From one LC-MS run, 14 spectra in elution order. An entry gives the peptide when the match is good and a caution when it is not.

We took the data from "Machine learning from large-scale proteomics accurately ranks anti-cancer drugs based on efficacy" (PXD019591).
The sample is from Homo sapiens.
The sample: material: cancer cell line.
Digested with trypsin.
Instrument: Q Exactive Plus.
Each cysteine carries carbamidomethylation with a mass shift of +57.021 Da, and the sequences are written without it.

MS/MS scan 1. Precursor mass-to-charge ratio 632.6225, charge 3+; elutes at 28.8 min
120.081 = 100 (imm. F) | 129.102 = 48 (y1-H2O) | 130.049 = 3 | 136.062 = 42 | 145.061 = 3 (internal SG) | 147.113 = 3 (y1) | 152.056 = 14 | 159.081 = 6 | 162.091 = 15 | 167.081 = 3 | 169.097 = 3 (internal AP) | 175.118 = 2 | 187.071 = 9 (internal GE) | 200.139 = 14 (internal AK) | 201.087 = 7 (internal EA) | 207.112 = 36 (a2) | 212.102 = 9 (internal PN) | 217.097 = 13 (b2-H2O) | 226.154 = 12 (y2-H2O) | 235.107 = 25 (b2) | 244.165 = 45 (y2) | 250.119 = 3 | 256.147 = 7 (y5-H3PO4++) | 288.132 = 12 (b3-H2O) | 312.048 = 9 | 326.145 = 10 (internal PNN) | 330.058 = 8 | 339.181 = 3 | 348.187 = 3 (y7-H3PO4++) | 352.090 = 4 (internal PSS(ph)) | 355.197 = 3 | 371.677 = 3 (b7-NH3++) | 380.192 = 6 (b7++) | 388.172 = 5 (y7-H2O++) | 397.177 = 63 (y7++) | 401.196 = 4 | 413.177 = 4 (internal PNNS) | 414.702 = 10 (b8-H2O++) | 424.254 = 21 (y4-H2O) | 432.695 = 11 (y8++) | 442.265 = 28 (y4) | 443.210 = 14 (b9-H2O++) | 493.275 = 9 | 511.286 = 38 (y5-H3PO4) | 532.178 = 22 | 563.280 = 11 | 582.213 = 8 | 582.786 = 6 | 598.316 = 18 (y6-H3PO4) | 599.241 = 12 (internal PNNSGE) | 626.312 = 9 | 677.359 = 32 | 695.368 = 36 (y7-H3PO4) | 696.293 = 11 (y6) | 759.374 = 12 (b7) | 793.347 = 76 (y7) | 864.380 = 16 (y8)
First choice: FSAKPNNSGEAPSS(ph)PTPK
P(correct): 90%
Other candidates: FSAKPNNSGEAPSSPT(ph)PK [5%]
Modifications: phosphorylation on S14
Calculated monoisotopic mass: 1894.8462 Da
Source protein: DNA ligase 3 (LIG3, P49916)

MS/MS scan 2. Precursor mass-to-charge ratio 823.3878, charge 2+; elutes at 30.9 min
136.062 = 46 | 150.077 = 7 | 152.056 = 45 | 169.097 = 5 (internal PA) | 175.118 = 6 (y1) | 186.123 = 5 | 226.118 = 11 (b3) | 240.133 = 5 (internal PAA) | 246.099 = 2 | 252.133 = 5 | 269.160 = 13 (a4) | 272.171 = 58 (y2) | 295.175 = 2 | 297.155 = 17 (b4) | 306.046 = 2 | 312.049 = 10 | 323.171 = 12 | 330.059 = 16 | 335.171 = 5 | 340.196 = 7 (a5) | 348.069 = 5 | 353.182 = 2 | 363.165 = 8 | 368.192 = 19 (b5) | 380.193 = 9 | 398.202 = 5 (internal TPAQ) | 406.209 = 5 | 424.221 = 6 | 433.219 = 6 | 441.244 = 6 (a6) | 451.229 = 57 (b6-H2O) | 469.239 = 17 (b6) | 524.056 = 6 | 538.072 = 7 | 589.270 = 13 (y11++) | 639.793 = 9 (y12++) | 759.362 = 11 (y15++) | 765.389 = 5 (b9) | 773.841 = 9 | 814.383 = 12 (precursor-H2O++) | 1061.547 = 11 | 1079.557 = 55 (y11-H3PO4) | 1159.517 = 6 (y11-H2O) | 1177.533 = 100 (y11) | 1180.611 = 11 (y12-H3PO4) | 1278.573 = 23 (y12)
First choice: AGPAATPAQAQAAST(ph)PR
P(correct): 80%
Other candidates: AGPAATPAQAQAAS(ph)TPR [20%]
Source protein: Treacle protein (TCOF1, Q13428)

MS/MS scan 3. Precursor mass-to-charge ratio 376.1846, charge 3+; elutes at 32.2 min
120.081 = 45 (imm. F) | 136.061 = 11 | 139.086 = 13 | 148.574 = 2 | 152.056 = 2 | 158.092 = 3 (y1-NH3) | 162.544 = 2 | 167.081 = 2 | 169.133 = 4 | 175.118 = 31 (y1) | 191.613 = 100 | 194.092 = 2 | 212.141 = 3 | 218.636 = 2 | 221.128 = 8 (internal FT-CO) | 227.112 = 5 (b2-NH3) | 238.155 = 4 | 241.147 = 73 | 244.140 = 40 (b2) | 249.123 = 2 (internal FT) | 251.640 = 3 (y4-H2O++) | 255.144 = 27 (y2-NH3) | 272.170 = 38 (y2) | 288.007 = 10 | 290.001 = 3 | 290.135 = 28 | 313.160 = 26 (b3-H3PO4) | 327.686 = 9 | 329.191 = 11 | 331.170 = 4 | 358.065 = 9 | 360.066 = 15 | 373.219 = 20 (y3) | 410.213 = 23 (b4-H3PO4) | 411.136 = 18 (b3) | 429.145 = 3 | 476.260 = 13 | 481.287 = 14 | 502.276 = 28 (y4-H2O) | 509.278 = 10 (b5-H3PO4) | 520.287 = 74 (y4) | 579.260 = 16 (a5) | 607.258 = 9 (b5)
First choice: SRS(ph)PVFTPR
P(correct): 99%
Other candidates: nothing close
Modifications: phosphorylation on S3
Calculated monoisotopic mass: 1125.5332 Da
Source protein: Isoform 3 of Guanine nucleotide exchange factor VAV2 (VAV2, P52735-3)

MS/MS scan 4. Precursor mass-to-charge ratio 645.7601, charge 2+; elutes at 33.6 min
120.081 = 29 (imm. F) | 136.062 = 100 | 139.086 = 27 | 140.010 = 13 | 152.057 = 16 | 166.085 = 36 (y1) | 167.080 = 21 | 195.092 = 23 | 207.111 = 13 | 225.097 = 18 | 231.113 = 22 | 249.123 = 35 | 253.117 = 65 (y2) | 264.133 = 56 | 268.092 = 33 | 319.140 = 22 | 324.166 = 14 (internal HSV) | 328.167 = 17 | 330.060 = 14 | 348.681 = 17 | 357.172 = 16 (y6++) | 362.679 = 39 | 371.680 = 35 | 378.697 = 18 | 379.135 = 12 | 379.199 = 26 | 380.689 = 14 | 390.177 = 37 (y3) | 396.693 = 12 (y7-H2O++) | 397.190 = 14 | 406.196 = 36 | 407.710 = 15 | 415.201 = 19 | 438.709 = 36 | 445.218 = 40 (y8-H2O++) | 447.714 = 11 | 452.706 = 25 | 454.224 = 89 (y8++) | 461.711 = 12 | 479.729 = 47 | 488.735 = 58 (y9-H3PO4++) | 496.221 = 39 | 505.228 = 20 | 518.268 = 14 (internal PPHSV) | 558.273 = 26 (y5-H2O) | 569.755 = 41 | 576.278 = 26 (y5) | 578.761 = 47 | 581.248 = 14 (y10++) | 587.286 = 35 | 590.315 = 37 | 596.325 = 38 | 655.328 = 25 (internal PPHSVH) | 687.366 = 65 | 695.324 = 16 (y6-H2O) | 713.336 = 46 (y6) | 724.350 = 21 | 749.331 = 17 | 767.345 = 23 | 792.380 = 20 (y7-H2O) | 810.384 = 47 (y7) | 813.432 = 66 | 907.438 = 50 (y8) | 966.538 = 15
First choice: ESS(ph)PPHSVHSF
P(correct): 95%
Other candidates: nothing close
Modifications: phosphorylation on S3
Calculated monoisotopic mass: 1289.5078 Da

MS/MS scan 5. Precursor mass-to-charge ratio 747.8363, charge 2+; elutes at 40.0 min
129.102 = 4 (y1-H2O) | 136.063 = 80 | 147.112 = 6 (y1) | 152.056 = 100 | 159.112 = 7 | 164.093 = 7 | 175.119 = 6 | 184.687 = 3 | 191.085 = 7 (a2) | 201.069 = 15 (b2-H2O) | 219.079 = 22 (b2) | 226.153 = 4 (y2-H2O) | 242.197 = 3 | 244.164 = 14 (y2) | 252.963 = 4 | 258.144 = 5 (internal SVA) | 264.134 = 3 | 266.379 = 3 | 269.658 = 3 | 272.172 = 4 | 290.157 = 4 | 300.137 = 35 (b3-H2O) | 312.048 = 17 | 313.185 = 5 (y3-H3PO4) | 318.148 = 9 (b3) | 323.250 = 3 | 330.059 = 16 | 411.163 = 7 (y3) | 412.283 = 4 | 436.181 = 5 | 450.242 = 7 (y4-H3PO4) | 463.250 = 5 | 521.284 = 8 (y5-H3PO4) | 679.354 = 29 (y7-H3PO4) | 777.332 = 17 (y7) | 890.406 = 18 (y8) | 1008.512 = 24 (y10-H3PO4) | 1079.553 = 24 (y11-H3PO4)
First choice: MSVADTLGTAHS(ph)PK
P(correct): 99%
Other candidates: nothing close
Modifications: phosphorylation on S12
Calculated monoisotopic mass: 1493.6585 Da
Source protein: Probable E3 ubiquitin-protein ligase IRF2BPL (IRF2BPL, Q9H1B7)

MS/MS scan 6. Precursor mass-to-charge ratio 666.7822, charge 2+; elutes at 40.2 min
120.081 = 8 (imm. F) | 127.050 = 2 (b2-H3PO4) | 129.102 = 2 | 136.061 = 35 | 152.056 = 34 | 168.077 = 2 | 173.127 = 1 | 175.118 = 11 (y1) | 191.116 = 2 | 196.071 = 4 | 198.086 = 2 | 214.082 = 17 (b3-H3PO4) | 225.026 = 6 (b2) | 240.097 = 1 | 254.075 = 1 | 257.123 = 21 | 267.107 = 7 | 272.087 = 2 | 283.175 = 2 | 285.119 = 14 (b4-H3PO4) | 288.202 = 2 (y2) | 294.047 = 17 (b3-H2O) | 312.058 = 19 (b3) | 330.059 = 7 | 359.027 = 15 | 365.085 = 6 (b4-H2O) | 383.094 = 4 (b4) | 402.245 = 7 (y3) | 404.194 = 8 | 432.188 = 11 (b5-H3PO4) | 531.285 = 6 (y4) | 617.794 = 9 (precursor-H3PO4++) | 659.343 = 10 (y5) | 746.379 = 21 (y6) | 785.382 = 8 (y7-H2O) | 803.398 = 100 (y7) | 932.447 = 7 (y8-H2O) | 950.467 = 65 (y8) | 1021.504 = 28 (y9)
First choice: S(ph)GSAFGSQENLR
P(correct): 95%
Other candidates: nothing close
Modifications: phosphorylation on S1
Calculated monoisotopic mass: 1331.5507 Da
Source protein: Dedicator of cytokinesis protein 7 (DOCK7, Q96N67)

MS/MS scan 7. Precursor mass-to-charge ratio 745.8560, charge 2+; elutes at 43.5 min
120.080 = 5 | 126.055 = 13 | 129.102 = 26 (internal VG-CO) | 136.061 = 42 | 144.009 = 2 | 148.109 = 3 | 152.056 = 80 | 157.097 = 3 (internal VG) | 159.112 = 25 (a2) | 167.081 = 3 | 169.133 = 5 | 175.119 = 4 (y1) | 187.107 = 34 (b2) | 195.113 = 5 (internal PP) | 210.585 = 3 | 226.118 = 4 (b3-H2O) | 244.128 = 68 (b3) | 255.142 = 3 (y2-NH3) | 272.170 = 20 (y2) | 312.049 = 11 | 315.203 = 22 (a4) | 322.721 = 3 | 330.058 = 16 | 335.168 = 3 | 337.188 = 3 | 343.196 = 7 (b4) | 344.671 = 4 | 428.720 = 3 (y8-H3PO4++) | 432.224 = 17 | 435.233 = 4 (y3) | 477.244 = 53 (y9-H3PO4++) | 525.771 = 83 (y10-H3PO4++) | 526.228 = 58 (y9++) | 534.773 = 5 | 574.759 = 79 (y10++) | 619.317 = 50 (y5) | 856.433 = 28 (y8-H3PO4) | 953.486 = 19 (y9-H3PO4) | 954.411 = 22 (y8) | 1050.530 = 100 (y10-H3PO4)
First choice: SVGVPPPAS(ph)PSYPR
P(correct): 99%
Other candidates: nothing close
Modifications: phosphorylation on S9
Calculated monoisotopic mass: 1489.6966 Da
Source protein: NHS-like protein 3 (NHSL3, Q9P206)

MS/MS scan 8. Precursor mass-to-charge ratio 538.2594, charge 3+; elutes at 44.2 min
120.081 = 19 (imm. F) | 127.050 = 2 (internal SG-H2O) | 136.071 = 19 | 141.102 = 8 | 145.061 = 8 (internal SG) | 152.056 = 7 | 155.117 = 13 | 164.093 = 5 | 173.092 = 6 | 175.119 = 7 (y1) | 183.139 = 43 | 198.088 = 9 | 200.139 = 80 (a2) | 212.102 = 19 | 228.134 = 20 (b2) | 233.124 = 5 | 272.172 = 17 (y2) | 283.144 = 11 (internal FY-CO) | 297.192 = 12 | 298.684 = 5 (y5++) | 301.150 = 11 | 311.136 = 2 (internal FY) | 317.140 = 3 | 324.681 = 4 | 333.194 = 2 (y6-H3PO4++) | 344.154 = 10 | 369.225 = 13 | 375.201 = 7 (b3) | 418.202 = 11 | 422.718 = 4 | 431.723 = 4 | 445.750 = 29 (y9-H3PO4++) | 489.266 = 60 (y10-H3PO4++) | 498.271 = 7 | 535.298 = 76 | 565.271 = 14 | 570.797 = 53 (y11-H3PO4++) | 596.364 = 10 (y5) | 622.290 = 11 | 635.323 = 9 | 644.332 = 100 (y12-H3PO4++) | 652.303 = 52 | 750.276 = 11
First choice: NIFYSGPAS(ph)PARPR
P(correct): 65%
Other candidates: nothing close

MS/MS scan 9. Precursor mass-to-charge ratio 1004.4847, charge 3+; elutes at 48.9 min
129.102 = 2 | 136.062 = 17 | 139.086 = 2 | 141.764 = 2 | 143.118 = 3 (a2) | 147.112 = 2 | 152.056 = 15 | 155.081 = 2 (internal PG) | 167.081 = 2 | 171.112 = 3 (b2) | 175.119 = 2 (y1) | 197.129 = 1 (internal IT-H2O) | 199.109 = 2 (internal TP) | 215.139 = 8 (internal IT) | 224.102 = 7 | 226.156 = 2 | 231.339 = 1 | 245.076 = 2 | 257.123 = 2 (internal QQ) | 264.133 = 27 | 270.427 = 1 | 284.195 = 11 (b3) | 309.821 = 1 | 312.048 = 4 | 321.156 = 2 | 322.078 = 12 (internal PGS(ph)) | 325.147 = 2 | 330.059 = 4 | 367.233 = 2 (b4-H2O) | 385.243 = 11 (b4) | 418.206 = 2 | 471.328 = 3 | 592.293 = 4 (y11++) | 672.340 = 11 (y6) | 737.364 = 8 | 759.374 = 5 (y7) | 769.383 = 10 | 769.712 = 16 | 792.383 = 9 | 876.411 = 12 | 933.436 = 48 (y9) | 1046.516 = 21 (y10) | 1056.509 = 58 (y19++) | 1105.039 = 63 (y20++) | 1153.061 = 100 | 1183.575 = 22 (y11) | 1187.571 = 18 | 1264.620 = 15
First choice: GLITPGS(ph)PPPAQQNQYVHISSSPQNTGR
P(correct): 85%
Other candidates: nothing close
Modifications: phosphorylation on S7
Calculated monoisotopic mass: 3010.4298 Da
Source protein: Ataxin-1 (ATXN1, P54253)

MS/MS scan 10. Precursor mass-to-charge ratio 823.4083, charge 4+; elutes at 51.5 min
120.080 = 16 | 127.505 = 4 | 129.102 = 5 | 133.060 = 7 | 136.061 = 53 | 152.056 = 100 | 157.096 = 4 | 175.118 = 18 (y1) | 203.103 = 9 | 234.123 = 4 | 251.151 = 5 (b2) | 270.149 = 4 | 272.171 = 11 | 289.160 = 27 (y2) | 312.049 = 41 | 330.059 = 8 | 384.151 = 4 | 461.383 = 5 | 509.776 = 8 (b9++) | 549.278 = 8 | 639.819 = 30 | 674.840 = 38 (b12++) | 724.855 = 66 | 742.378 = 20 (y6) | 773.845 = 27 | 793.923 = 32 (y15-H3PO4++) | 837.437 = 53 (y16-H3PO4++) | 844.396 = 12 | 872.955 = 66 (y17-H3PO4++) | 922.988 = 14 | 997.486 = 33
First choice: IHIHLGSPYMQAVASPVRPAS(ph)PSAPLQDNR isolated at M+1
P(correct): 65%
Other candidates: IHIHLGSPYMQ(deam)AVAS(ph)PVRPASPSAPLQDNR [20%]
Source protein: Filamin A-interacting protein 1-like (FILIP1L, Q4L180)

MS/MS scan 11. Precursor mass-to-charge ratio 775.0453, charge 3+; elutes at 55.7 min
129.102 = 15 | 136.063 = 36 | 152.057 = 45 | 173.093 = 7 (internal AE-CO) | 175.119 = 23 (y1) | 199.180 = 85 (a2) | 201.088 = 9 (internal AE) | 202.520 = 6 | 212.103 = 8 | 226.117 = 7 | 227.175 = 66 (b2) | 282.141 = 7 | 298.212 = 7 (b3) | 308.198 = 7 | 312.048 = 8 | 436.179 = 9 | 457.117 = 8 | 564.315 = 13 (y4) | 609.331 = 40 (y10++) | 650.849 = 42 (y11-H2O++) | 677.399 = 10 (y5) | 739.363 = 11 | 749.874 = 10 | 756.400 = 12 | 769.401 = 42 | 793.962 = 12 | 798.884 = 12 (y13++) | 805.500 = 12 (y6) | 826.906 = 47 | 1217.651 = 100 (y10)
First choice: IIAEGAN(deam)GPT(ph)TPEADKIFLER
P(correct): 80%
Other candidates: IIAEGANGPTT(ph)PEADKIFLER isolated at M+1 [10%]

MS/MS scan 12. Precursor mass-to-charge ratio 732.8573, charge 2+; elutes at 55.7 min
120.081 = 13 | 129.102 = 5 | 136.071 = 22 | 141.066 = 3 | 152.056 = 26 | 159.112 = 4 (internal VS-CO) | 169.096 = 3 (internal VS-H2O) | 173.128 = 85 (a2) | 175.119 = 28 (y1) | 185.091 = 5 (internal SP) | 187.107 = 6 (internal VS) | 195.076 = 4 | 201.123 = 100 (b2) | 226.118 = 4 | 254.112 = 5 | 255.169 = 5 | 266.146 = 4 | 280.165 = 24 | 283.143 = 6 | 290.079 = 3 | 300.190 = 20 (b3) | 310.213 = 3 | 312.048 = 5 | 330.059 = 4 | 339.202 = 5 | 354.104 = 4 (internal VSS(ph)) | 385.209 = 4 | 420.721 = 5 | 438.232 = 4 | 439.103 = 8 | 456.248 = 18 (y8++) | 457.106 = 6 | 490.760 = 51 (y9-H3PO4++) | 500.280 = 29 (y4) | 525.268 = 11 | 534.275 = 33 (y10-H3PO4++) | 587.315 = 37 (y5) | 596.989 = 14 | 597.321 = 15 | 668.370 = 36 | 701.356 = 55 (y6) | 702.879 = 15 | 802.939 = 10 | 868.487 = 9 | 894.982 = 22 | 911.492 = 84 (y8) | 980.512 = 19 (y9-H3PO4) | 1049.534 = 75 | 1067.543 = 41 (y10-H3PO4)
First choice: SIVSS(ph)PLNSPLDR
P(correct): 99%
Other candidates: nothing close
Modifications: phosphorylation on S5
Calculated monoisotopic mass: 1463.7021 Da
Source protein: Nuclear pore complex protein Nup153 (NUP153, P49790)

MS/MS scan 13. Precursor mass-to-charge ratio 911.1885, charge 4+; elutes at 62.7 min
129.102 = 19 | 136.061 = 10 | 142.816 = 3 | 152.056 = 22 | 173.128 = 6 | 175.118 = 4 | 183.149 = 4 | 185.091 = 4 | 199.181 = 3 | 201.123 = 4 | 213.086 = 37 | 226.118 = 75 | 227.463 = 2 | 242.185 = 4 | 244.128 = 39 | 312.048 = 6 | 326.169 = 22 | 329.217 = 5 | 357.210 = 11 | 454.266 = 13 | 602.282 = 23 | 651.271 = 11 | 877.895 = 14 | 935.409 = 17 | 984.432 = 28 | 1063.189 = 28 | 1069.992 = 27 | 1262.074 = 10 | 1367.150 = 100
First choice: unassigned

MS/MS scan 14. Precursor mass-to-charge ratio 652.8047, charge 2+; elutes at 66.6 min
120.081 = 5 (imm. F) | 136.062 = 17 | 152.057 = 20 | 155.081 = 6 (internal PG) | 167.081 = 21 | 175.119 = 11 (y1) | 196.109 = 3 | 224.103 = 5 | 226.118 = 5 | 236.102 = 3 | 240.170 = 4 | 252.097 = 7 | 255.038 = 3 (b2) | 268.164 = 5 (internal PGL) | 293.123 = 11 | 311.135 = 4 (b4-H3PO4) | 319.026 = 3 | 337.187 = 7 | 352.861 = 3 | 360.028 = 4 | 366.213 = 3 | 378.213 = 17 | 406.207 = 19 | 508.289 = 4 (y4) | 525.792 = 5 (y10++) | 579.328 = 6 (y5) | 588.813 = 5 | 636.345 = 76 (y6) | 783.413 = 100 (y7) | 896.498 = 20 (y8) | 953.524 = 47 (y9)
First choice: SS(ph)PGLFGAFSVR
P(correct): 65%
Other candidates: S(ph)SPGLFGAFSVR [35%]
Source protein: Regulation of nuclear pre-mRNA domain-containing protein 2 (RPRD2, Q5VT52)